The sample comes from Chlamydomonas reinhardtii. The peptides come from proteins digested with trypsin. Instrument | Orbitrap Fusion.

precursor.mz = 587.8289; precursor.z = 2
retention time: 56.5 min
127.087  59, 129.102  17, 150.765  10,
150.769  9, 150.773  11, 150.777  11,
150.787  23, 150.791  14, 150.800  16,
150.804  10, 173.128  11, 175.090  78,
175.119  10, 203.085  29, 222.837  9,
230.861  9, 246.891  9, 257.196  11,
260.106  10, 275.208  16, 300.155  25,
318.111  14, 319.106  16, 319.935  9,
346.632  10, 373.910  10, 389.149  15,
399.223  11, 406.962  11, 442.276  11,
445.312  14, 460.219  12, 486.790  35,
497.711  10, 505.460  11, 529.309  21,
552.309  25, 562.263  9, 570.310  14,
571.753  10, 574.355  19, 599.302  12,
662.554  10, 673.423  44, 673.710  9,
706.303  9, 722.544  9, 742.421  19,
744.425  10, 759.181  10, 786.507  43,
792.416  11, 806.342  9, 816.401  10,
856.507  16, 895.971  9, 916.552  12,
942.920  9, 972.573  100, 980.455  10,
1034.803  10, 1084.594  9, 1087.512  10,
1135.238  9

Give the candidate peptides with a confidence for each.
1) AMGELVEAVKK	firm, 99%

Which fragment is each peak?
y2 275.208; y4 445.312; y5 574.355; y6 673.423; y7 786.507; y9 972.573; y9²⁺ 486.790; y10²⁺ 552.309; b2 203.085; b3 260.106; b4 389.149; y1-H2O 129.102; y2-H2O 257.196; a2 175.090; internal-GEL 300.155; internal-MGE 318.111; internal-GELV 399.223

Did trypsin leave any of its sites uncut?
1: after K10.

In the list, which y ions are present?
y2, y4, y5, y6, y7, y9 and y10.

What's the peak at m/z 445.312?
The peak at m/z 445.312 is the ion y4, which here means the last 4 residues (AVKK), charge 1+.

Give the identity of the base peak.
The signal at m/z 972.573 is annotated y9: the last 9 residues (GELVEAVKK), charge 1+.